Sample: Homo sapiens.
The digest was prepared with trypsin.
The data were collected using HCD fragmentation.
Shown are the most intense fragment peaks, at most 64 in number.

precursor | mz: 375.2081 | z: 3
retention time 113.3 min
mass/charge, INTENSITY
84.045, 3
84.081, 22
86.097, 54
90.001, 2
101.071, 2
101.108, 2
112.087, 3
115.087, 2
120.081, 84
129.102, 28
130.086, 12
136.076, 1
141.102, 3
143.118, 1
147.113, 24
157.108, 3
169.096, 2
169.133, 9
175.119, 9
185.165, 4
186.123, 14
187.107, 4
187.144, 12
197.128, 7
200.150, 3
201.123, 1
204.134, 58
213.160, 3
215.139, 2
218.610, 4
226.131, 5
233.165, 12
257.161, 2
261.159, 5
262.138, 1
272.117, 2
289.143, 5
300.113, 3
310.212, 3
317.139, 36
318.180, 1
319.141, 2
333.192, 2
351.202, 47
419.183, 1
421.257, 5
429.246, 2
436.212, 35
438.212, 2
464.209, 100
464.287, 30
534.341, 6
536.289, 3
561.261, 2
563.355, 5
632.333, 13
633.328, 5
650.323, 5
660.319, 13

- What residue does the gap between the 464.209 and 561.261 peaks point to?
  The gap amounts to 97.052; the matching residue is proline (P) at residue mass 97.053.

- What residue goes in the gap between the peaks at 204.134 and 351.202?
  A gap of 147.068 fits phenylalanine (F), residue mass 147.068.

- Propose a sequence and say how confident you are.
  1) RC(cam)FPVIFGK (prob. 0.99)

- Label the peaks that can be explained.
  m/z 84.081: imm. K-NH3
m/z 86.097: imm. L/I
m/z 101.108: imm. K
m/z 112.087: imm. R-NH3
m/z 120.081: imm. F
m/z 129.102: y1-H2O
m/z 130.086: y1-NH3
m/z 147.113: y1
m/z 169.133: internal PV-CO
m/z 185.165: internal VI-CO
m/z 186.123: y2-H2O
m/z 187.107: y2-NH3
m/z 197.128: internal PV
m/z 204.134: y2
m/z 213.160: internal VI
m/z 233.165: internal IF-CO
m/z 261.159: internal IF
m/z 289.143: a2
m/z 300.113: b2-NH3
m/z 310.212: internal PVI
m/z 317.139: b2
m/z 318.180: internal IFG
m/z 333.192: y3-H2O
m/z 351.202: y3
m/z 436.212: a3
m/z 464.209: b3
m/z 464.287: y4
m/z 561.261: b4
m/z 563.355: y5

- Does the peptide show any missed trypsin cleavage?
  The chain stayed uncut after R1, which makes 1.

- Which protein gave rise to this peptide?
  Melanoma-associated antigen 4 (MAGEA4, P43358), residues 146 to 154.